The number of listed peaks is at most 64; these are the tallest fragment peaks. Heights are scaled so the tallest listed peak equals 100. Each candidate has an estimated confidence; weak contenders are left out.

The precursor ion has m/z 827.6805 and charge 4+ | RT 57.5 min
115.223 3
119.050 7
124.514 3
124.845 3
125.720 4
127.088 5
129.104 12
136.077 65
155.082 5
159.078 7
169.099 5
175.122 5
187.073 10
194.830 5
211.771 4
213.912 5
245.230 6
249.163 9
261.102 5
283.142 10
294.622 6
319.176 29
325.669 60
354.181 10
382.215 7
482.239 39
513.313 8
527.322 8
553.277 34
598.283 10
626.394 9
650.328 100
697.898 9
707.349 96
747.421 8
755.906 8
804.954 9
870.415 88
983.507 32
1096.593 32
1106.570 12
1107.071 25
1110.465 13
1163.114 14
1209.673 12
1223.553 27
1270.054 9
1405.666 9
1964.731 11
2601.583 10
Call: GEMTDLYHYIISYIVDGKIIIYGPAYSGR
P(correct): 0.99
Modified residues: none | Molecular formula: C154H231N35O44S | Calculated monoisotopic mass: 3306.6635 Da | Error: +8.9 ppm | Taxon: Homo sapiens | Measured neutral mass: 3306.693 Da
Identified fragments: 650.33 = y6; 707.35 = y7; 870.42 = y8; 136.08 = imm Y; 325.67 = y6++; 482.24 = y4; 553.28 = y5; 983.51 = y9; 1096.59 = y10; 319.18 = y3; 1223.55 = b10; 1107.07 = b19++ 13C; 1163.11 = b20++; 1110.47 = b9; 1106.57 = b19++; 1209.67 = y11; 187.07 = b2; 354.18 = y7++; 1405.67 = b12-H2O; 804.95 = y15++; 697.90 = y13++; 159.08 = a2; 169.10 = PA internal; 155.08 = GP internal; 175.12 = y1; 127.09 = GP-CO internal

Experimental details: Sample: Homo sapiens. Digest: trypsin. Fragmentation: HCD.